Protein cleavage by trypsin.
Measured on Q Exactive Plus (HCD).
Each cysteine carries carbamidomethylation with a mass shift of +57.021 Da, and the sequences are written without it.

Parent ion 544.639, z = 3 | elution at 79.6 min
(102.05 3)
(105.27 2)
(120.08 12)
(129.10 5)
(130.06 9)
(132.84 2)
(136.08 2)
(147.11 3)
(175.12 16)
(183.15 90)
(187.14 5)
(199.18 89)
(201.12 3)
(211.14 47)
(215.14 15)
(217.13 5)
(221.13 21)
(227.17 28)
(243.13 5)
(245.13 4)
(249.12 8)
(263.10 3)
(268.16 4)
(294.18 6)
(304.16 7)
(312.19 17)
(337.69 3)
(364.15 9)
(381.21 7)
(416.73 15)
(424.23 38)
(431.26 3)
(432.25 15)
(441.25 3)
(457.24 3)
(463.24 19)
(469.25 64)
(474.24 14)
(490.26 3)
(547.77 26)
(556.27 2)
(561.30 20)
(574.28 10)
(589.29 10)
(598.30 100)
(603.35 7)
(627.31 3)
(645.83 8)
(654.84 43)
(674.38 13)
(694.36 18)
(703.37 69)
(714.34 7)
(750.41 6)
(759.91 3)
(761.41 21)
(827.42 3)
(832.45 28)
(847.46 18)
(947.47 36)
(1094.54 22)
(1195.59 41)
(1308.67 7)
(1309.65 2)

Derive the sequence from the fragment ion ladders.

The precursor appears at m/z 544.639 with charge 3+; its neutral mass is 1630.895 Da.

y ions, from the C-terminus, starting at water plus a proton (19.018):
y1 175.12: +156.10 = R
y2 304.16: +129.04 = E
y3 432.25: +128.09 = K
y4 561.30: +129.05 = E
y5 674.38: +113.08 = L/I
y6 761.41: +87.03 = S
y7 832.45: +71.04 = A
y8 947.47: +115.02 = D
y9 1094.54: +147.07 = F
y10 1195.59: +101.05 = T
y11 1308.67: +113.08 = L/I
Difference between MH+ and the last y ion: 323.23 = residues left unassigned

Together the steps give {323.23}LTFDASLEKER, with each open stretch written as its mass. Leu and Ile weigh the same, so both are written L.

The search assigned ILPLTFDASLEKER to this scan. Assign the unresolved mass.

The gap of 323.23 is ILP, calculated 323.221.
The whole peptide comes to 1630.893 Da, against 1630.895 measured.

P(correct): 99%
Peaks accounted for:
mz,ion
175.12,y1+ +R
304.16,y2+ +E
432.25,y3+ +K
561.30,y4+ +E
674.38,y5+ +L
337.69,y5++
761.41,y6+ +S
381.21,y6++
832.45,y7+ +A
416.73,y7++
947.47,y8+ +D
474.24,y8++
1094.54,y9+ +F
547.77,y9++
1195.59,y10+ +T
598.30,y10++
1308.67,y11+ +L
654.84,y11++
703.37,y12++ +P
469.25,y12+++
759.91,y13++ +L
227.17,b2+ +IL
589.29,y10-H2O++
645.83,y11-H2O++
694.36,y12-H2O++
199.18,a2+
183.15,int(LP-CO)
187.14,int(LT-CO)
201.12,int(SL)
211.14,int(LP)
215.14,int(LT)
221.13,int(TF-CO)
243.13,int(LE)
249.12,int(TF)
263.10,int(FD)
294.18,int(PLT-H2O)
312.19,int(PLT)
364.15,int(TFD)
574.28,int(PLTFD)
102.05,immonium E
120.08,immonium F